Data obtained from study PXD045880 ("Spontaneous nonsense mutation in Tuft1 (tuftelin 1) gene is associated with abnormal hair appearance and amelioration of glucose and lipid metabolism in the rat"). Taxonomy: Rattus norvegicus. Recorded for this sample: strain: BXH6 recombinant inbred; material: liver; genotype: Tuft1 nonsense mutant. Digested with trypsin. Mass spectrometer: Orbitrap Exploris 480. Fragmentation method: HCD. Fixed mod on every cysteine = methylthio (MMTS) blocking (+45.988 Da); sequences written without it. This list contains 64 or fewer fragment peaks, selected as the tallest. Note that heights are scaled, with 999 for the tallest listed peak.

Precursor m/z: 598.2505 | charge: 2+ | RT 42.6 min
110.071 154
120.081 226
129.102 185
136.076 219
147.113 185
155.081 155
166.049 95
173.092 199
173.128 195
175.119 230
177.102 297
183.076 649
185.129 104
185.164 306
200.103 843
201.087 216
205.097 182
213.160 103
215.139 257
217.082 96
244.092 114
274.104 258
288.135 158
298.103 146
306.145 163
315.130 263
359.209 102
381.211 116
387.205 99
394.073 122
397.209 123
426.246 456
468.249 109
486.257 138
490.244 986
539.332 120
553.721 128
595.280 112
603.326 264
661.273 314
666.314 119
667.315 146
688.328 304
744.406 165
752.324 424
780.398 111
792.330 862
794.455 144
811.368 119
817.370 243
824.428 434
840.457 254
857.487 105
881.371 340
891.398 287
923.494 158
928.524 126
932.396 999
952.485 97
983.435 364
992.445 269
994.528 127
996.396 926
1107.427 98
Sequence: AQDECLPAM(ox)R (99%)
Molecular formula: C46H78N14O17S3 | Monoisotopic mass: 1194.4832 Da | Explained intensity: 46% | Bond coverage: 6 of 9 | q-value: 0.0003 | Protein: Histidine-rich glycoprotein (Hrg, Q99PS8) | Position in protein: 85-94 | Taxon: Rattus norvegicus | Measured neutral mass: 1194.486 Da | Order taken from the database: A1-Q2, P7-M9
What each peak is:
175.119 y1
183.076 b2-NH3
200.103 b2
298.103 b3-NH3
315.130 b3
394.073 internal DEC
426.246 y4-CH4SO
490.244 y4
539.332 y5-CH4SO
553.721 y9-H2O++
603.326 y5
688.328 y6-CH4SO
752.324 y6
817.370 y7-CH4SO
881.371 y7
932.396 y8-CH4SO
996.396 y8
1107.427 y9-NH3
Apparently also in the isolation window: GFTVMNENER/2 at m/z 598.77, with b2 205.097, b3 306.145, y6 792.330, y7 891.398, y8 992.445